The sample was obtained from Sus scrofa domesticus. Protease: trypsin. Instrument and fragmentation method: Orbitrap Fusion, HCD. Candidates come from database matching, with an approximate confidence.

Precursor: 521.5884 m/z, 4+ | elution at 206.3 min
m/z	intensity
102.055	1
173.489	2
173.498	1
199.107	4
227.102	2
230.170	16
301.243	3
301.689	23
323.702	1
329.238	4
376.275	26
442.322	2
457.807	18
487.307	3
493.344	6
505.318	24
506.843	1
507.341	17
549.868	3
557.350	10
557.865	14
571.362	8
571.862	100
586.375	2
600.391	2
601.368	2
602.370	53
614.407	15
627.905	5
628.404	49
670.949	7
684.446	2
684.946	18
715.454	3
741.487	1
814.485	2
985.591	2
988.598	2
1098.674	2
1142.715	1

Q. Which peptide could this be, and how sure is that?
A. [+229.1629]-VLDK[+229.1629]VELLLPEK[+229.1629]
Confidence: high

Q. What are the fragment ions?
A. 102.06: Imm-E, 199.11: int(PE-28), 227.10: int(PE), 230.17: intact tag, 301.24: a1, 301.69: y3(2+), 329.24: b1, 376.28: y1, 442.32: b2, 457.81: b4(2+), 487.31: y2-18, 505.32: y2, 507.34: b5(2+), 557.35: b3, 571.86: b6(2+), 586.38: int(LDK[+229.1629]), 602.37: y3, 628.40: b7(2+), 684.95: b8(2+), 715.45: y4, 741.49: b9(2+), 1142.72: b6

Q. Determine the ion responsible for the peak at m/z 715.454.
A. It is y4 at m/z 715.454: the last 4 residues (LPEK), charge 1+.

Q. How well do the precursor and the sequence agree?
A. The error is -1.3 ppm, given a calculated m/z of 521.5891.